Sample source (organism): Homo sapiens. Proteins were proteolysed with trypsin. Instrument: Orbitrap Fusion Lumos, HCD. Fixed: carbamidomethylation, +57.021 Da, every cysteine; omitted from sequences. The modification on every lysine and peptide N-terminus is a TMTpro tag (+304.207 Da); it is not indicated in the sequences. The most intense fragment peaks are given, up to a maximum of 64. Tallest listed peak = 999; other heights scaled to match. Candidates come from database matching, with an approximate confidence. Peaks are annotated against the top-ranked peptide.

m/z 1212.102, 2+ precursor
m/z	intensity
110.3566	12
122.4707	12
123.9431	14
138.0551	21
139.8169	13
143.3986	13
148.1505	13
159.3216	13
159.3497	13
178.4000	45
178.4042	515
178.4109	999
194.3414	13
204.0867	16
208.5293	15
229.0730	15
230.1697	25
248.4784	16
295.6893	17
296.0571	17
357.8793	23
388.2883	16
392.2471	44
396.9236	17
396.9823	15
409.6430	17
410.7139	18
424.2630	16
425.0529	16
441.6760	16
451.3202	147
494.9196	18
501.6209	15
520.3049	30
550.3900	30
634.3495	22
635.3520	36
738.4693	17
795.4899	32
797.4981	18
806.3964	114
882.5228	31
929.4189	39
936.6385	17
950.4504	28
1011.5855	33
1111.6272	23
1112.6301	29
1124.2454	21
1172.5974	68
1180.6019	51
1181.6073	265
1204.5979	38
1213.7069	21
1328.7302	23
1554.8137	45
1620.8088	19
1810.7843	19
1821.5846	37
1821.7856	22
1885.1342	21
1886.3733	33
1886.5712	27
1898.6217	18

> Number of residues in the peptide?
19 amino acid residues.

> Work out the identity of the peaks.
y1 +K = 451.3202 | y2 +V = 550.3900 | y4 +ST = 738.4693 | y5 +G = 795.4899 | y6 +S = 882.5228 | y8 +TQ = 1111.6272 | b1 +S = 392.2471 | b3 +GA = 520.3049 | b4 +N = 634.3495 | b6 +GD = 806.3964 | b8 +GS = 950.4504 | y8 isotope = 1112.6301

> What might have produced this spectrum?
SGANGDGSM[Oxidation]SQTQSGSTVK
Certainty: very high

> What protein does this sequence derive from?
Protease 1 (P15636, Achromobacter lyticus), residues 293 to 311.

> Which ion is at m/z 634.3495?
The peak at m/z 634.3495 comes from b4, that is, the first 4 residues (SGAN), charge 1+.